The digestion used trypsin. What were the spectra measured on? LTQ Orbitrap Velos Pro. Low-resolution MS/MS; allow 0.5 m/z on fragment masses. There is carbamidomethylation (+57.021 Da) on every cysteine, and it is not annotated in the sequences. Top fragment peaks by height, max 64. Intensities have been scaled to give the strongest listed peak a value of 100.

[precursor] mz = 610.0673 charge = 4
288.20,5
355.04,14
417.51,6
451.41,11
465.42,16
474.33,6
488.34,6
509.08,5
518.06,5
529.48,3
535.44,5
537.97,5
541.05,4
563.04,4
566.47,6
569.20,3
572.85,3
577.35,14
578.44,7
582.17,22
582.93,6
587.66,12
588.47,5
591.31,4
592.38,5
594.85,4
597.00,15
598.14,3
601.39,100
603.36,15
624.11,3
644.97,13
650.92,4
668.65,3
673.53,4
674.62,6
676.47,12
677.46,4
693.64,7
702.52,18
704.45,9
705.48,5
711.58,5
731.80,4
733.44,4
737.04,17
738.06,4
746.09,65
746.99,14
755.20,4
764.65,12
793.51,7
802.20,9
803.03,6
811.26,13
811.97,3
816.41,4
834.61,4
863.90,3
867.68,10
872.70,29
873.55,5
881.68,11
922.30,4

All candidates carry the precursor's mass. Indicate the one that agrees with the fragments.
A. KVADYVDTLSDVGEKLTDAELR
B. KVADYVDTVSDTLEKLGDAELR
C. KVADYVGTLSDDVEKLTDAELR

(C)
Matching b and y ions: 21 for A, 15 for B and 29 for C.

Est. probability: 0.99
Fragment assignments: 288.20 -> y(2) | 488.34 -> y(4) | 577.35 -> b(5) | 578.44 -> b(5) iso1 | 587.66 -> y(10)^2 | 603.36 -> y(5) | 644.97 -> y(11)^2 | 676.47 -> b(6) | 677.46 -> b(6) iso1 | 702.52 -> y(12)^2 | 704.45 -> y(6) | 705.48 -> y(6) iso1 | 733.44 -> b(7) | 737.04 -> y(13)-H2O^2 | 746.09 -> y(13)^2 | 802.20 -> b(15)-H2O^2 or y(14)^2 | 811.26 -> b(15)^2 | 834.61 -> b(8) | 867.68 -> b(16)^2 | 872.70 -> y(16)-H2O^2 | 881.68 -> y(16)^2